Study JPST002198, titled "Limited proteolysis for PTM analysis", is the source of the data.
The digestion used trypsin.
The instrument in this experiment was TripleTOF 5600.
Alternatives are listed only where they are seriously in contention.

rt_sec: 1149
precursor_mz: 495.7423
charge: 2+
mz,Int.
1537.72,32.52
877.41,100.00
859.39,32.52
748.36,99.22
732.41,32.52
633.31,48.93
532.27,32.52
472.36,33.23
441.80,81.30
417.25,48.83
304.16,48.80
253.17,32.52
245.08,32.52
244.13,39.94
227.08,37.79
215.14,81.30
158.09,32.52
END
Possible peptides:
* IEDTDLER | high
PTMs: none; Chemical formula: C40H67N11O18; Monoisotopic mass: 989.4666 Da; Intensity explained: 62%; Bonds covered: 6 of 7; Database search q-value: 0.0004
Ion assignments: 158.09: y1-NH3 | 215.14: a2 | 304.16: y2 | 417.25: y3 | 532.27: y4 | 633.31: y5 | 748.36: y6 | 859.39: y7-H2O | 877.41: y7